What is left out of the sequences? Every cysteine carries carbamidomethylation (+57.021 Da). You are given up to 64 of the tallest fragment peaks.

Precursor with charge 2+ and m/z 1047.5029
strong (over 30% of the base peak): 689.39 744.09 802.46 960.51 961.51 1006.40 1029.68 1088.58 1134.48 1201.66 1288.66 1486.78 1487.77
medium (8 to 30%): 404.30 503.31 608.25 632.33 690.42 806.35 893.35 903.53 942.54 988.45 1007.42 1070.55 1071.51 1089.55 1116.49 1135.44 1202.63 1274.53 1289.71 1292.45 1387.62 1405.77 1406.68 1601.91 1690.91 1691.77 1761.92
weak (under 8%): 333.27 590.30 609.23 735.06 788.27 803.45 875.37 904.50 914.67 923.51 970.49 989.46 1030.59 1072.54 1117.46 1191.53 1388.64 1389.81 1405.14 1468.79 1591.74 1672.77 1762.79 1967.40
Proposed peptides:
* FTEDDPTSLQGTLGEVATGR, 99%
PTMs: none
Mass error: -0.0 ppm
Labelled peaks: {"y3": 333.27, "y4": 404.30, "y5": 503.31, "b5-H2O": 590.30, "b5": 608.25, "b5+i": 609.23, "y6": 632.33, "y7": 689.39, "y7+i": 690.42, "y15-H2O(2+)": 735.06, "y15(2+)": 744.09, "b7-H2O": 788.27, "y8": 802.46, "y8+i": 803.45, "b7": 806.35, "b8-H2O": 875.37, "b8": 893.35, "y9": 903.53, "y9+i": 904.50, "y18-H2O(2+)": 914.67, "y18(2+)": 923.51, "y10-H2O": 942.54, "y10": 960.51, "y10+i": 961.51, "b9-H2O": 988.45, "b9": 1006.40, "b9+i": 1007.42, "y11-H2O": 1070.55, "y11-NH3": 1071.51, "y11-NH3+i": 1072.54, "y11": 1088.58, "y11+i": 1089.55, "b10-H2O": 1116.49, "b10": 1134.48, "b10+i": 1135.44, "b11": 1191.53, "y12": 1201.66, "y12+i": 1202.63, "b12-H2O": 1274.53, "y13": 1288.66, "y13+i": 1289.71, "b12": 1292.45, "b13-H2O": 1387.62, "b13": 1405.77, "b13+i": 1406.68, "y15-H2O": 1468.79, "y15": 1486.78, "y15+i": 1487.77, "b15": 1591.74, "y16": 1601.91, "b16-H2O": 1672.77, "b16": 1690.91, "b16+i": 1691.77, "b17": 1761.92, "b17+i": 1762.79}

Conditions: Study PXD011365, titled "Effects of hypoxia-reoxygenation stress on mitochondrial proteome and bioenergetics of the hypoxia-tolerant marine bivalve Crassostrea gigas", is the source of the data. Origin (species): Magallana gigas. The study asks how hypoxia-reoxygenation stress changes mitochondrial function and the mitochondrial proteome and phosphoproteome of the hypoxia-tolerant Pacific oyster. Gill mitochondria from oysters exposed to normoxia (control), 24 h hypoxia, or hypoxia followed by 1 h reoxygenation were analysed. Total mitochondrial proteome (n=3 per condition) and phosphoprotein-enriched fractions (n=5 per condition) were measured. Sample details: material: gill mitochondria; extract: phosphoprotein-enriched mitochondrial proteins. The sample was digested using trypsin. The fragment scans are low resolution (about ±0.5 m/z).